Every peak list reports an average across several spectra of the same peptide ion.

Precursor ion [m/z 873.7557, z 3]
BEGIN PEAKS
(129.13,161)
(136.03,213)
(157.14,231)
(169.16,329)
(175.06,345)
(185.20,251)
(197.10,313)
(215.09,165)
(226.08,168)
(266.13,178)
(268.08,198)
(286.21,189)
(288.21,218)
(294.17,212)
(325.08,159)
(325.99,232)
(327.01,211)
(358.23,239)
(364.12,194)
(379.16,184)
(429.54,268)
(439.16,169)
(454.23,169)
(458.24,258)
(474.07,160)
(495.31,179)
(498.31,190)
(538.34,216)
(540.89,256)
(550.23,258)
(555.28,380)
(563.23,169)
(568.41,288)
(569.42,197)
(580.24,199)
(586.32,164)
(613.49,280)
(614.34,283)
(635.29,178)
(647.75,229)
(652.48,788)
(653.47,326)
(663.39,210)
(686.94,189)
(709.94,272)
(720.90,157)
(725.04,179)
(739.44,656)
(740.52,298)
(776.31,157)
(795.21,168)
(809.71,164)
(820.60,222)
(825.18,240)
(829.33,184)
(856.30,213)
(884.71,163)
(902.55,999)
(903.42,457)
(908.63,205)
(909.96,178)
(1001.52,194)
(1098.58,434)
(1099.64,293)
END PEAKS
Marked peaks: y1 +R 175.06 | y4 +PSV 458.24 | y5 +P 555.28 | y6 +P 652.48 | y7 +S 739.44 | y8 +Y 902.55 | y9 +V 1001.52 | y10 +P 1098.58 | y12^2 +LN 663.39 | b13^2 647.75 | y1-H2O 157.14 | y5-NH3 538.34 | imm Y 136.03 | y6 M+1 653.47 | y7 M+1 740.52 | y8 M+1 903.42 | y10 M+1 1099.64
Sequences that fit:
1. GGPSTPM[+15.9949]LVSS[+79.9663]PSLNPVYSPPPSVR	40%
2. GGPSTPM[+15.9949]LVSSPS[+79.9663]LNPVYSPPPSVR	30%
3. GGPSTPM[+15.9949]LVS[+79.9663]SPSLNPVYSPPPSVR	10%
4. GGPST[+79.9663]PM[+15.9949]LVSSPSLNPVYSPPPSVR	5%
The site of the modification is ambiguous.

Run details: The sample was taken from Zea mays. Precursor fragmentation: HCD. Expect fragment mass errors of up to 0.5 m/z.